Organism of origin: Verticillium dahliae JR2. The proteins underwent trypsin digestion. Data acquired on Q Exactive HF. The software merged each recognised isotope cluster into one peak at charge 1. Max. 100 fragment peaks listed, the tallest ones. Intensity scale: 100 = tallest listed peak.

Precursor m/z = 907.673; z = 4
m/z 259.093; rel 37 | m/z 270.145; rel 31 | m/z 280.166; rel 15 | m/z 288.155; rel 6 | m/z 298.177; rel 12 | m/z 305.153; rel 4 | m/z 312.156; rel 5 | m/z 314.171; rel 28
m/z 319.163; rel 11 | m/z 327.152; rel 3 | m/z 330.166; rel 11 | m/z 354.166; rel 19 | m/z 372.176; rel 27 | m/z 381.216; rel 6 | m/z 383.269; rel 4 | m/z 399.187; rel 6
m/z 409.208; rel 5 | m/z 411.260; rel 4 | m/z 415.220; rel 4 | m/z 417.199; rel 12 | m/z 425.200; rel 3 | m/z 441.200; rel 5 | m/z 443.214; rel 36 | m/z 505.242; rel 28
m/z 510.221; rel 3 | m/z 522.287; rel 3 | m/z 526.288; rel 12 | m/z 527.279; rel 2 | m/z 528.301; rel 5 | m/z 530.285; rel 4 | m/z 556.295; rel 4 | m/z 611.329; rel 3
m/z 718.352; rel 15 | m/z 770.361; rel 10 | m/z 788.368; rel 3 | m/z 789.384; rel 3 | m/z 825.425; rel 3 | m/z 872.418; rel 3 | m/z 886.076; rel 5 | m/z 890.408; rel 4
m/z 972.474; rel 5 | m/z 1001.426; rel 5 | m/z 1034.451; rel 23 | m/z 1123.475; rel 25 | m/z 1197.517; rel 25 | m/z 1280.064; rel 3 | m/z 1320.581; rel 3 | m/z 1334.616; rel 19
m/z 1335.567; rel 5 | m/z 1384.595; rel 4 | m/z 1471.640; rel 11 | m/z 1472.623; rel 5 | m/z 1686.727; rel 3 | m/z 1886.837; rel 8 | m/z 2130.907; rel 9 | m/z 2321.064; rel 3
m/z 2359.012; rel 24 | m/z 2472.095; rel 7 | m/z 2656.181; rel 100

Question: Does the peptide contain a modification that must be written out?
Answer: No, nothing to report.

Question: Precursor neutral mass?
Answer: From (m/z − 1.00728) × 4 we get 3626.663 Da.

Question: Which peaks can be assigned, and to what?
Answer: 319.163 y3+ +GDK | 505.242 y4+ +W | 718.352 y6+ +NV | 417.199 y7++ +D | 890.408 y8+ +G | 1034.451 y10+ +GS | 1197.517 y11+ +Y | 1471.640 y13+ +HH | 1686.727 y15+ +SQ | 1886.837 y17+ +SI | 1001.426 y18++ +D | 2130.907 y19+ +E | 1123.475 y20++ +D | 2359.012 y21+ +L | 2472.095 y22+ +L | 1280.064 y23++ +S | 2656.181 y24+ +P | 886.076 y24+++ | 314.171 b3+ +AIE | 443.214 b4+ +E | 556.295 b5+ +L | 972.474 b9+ | 1384.595 y25-NH3++ | 425.200 b4-H2O+ | 825.425 b8-H2O+ | 415.220 a4+ | 528.301 a5+ | 259.093 EE internal | 270.145 LSS-H2O internal | 280.166 PSL-H2O internal | 288.155 LSS internal | 298.177 PSL internal | 312.156 ELS-H2O internal | 330.166 ELS internal | 354.166 IEE-H2O internal | 372.176 IEE internal | 411.260 PSLL internal | 526.288 PSLLD internal

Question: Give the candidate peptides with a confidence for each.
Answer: AIEELSSLEPSLLDEDSISQHHYGSGDNVWGDK
Chance of being right: 99%

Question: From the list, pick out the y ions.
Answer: y3, y4, y6, y7, y8, y10, y11, y13, y15, y17, y18, y19, y20, y21, y22, y23 and y24.

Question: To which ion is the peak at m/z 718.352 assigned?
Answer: m/z 718.352 represents y6+, namely the last 6 residues (NVWGDK), charge 1+.

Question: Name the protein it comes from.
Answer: Uncharacterized protein (VDGE_30297, A0A444RUP2), residues 149 to 181.